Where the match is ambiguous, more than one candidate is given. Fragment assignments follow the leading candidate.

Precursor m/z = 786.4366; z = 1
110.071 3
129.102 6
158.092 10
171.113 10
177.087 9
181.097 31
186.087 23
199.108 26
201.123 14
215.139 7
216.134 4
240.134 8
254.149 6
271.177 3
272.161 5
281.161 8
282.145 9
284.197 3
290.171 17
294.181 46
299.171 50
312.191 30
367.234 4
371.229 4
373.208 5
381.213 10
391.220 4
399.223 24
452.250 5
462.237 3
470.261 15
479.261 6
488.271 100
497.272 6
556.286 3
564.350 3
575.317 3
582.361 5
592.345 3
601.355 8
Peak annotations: 177.087: y2, 290.171: y3, 391.220: y4, 488.271: y5, 601.355: y6, 186.087: b2, 299.171: b3, 497.272: b5, 272.161: y3-H2O, 373.208: y4-H2O, 470.261: y5-H2O, 479.261: b5-H2O, 592.345: b6-H2O, 158.092: a2, 271.177: a3, 171.113: PT-CO internal, 181.097: PT-H2O internal, 199.108: PT internal, 201.123: LS internal, 215.139: TL internal, 294.181: LPT-H2O internal, 312.191: LPT internal, 399.223: PTLS internal
Rank 1: NALPTLSA (almost certain)
PTMs: none
Chemical formula: C34H59N9O12
Monoisotopic mass: 785.4283 Da
Error: +1.3 ppm
Matched intensity: 84%
Backbone bonds with an ion: 5 of 7
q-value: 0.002
Protein: TBC1 domain family member 15 (TBC1D15, Q8TC07)
Residues: 661-668
Taxon: Homo sapiens
Measured neutral mass: 785.429 Da

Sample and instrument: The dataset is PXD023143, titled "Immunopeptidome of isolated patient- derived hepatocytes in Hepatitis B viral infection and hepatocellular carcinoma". The sample was taken from Homo sapiens. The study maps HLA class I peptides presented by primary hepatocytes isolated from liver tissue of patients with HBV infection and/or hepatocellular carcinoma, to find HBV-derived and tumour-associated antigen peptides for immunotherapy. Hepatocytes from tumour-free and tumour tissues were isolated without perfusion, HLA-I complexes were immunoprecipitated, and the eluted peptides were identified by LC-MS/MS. Sample details: extract: HLA-I bound peptides (immunoprecipitation). No protease digestion was performed before the peptides were measured. Fragmentation: HCD; instrument: Orbitrap Fusion Lumos.